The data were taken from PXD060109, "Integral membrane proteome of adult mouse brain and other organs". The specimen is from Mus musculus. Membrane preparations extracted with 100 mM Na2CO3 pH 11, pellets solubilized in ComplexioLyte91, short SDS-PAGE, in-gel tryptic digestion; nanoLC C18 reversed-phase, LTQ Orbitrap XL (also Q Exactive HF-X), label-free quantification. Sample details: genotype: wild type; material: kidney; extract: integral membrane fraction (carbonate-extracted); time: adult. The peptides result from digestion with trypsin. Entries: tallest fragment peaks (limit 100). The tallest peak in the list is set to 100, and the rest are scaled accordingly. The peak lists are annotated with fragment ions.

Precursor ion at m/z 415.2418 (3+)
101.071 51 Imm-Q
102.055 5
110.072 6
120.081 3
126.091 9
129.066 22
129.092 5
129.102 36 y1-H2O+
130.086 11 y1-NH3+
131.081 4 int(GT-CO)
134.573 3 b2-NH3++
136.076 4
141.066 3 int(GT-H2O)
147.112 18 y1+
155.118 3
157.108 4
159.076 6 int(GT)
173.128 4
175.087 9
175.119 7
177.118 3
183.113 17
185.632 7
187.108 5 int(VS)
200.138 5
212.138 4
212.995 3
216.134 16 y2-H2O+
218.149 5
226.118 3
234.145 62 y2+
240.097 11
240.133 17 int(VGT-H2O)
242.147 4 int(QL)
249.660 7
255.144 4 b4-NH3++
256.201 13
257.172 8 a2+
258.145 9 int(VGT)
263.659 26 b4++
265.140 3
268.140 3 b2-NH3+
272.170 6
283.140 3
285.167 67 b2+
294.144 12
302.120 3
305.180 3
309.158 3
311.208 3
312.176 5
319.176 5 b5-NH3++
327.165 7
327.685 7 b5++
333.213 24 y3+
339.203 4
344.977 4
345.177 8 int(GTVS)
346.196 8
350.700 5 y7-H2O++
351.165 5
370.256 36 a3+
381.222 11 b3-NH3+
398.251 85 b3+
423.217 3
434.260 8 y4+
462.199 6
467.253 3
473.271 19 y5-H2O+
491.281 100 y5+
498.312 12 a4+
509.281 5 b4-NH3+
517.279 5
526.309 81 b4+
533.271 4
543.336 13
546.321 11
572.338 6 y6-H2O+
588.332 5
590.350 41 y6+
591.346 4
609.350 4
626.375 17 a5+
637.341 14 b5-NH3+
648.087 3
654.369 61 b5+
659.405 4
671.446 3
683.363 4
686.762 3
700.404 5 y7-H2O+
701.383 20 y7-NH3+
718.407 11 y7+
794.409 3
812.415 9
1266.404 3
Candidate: RQLQQVGTVSK
Probability correct: 0.99
Alternatives: nothing close
Modifications: none
Formula: C52H94N18O17
Mass error: -0.7 ppm
Matched intensity: 74%
Bond coverage: 9 of 10
Protein match: Mitochondrial amidoxime reducing component 2 (Mtarc2, Q922Q1)
Residues: 49-59
Taxon: Mus musculus